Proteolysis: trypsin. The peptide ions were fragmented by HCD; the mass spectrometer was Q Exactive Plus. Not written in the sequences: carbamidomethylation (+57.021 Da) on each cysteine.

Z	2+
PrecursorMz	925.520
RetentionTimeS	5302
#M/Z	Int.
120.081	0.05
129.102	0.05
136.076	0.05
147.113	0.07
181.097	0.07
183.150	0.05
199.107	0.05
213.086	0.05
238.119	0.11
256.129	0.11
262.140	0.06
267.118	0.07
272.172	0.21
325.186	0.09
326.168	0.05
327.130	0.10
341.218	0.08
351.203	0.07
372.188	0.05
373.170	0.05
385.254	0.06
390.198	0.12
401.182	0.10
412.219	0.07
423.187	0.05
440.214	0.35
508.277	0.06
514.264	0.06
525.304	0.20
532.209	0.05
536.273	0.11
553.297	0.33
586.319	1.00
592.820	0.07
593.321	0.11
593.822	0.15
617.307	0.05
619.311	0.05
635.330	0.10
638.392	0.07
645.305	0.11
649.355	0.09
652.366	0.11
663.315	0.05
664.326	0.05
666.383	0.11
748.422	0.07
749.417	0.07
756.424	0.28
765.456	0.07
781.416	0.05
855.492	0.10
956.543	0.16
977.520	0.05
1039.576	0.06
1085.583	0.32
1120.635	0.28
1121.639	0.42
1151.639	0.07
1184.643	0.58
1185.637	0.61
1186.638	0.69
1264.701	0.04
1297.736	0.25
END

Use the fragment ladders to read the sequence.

The precursor at m/z 925.520 with charge 2+ has a neutral mass of 1849.025 Da.

y series, read from the C-terminus, starting from water plus a proton (19.018):
y1 147.113: +128.095 = K
y2 262.140: +115.027 = D
y3 390.198: +128.058 = Q
y5 586.319: +196.121 = a mass that would fit P + V
y7 756.424: +170.105 = a mass that would fit A + V, or G + L/I
y8 855.492: +99.068 = V
y9 956.543: +101.051 = T
y10 1085.583: +129.040 = E
y11 1184.643: +99.060 = V
y12 1297.736: +113.093 = L/I
Remainder from the last y ion to MH+: 552.30 = a stretch of undetermined residues

The b ions, taken from the N-terminus, build up from a proton (1.007):
b(n) 326.168: +325.161 = a stretch of undetermined residues
b(n) 440.214: +114.046 = N
b(n) 553.297: +113.083 = L/I
b(n) 666.383: +113.086 = L/I
b(n) 765.456: +99.073 = V
b(n) 1151.639: +386.183 = a stretch of undetermined residues

Across the two ladders, b 1151.639 to the complement of y 756.424: 57.02 = G
Across the two ladders, b 1151.639 to the complement of y 586.319: 113.08 = L/I

Partial sequence: [325.161]NLLVETVGL[196.121]QDK. Leu and Ile weigh the same, so both are written L.

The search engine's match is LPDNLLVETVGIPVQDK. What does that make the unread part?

325.161 Da is LPD, whose residues add up to 325.164.
196.121 Da is PV, whose residues add up to 196.121.
The whole peptide comes to 1849.020 Da, against 1849.025 measured.

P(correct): 99%
Labelled peaks:
147.113 → y1
262.140 → y2
390.198 → y3
586.319 → y5
756.424 → y7
855.492 → y8
956.543 → y9
1085.583 → y10
1184.643 → y11
1297.736 → y12
326.168 → b3
440.214 → b4
553.297 → b5
666.383 → b6
765.456 → b7
1151.639 → b11
1264.701 → b12
129.102 → y1-18
372.188 → y3-18
373.170 → y3-17
423.187 → b4-17
536.273 → b5-17
649.355 → b6-17
748.422 → b7-17
977.520 → b9-18
183.150 → a2
412.219 → a4
525.304 → a5
213.086 → int. PD
325.186 → int. PVQ
327.130 → int. PDN
341.218 → int. NLL
652.366 → int. PDNLLV
1185.637 → y11+i
1186.638 → y11+2i